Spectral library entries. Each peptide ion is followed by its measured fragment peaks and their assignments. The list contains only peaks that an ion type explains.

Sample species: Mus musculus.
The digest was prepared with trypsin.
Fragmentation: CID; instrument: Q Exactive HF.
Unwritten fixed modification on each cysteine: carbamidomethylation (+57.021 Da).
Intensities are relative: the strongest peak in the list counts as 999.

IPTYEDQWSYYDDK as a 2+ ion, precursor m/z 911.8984
377.165 18 y3+
540.231 23 y4+
604.299 22 b5+
703.287 35 y5+
719.328 23 b6+
790.327 43 y6+
847.394 13 b7+
1104.484 34 y8+
1219.487 12 y9+
1348.542 12 y10+
1692.674 11 y13-NH3+
1709.704 216 y13+
1822.786 999 parent+
Chance of being right: 99%

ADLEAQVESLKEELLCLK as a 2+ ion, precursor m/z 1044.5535
429.198 10 b4+
500.233 16 b5+
628.301 23 b6+
646.390 13 y5+
727.361 25 b7+
778.392 12 b14++
856.412 15 b8+
894.972 13 y15++
951.516 14 y16++
1032.579 13 y8+
1659.900 39 y14+
2088.085 999 parent+
Chance of being right: 99%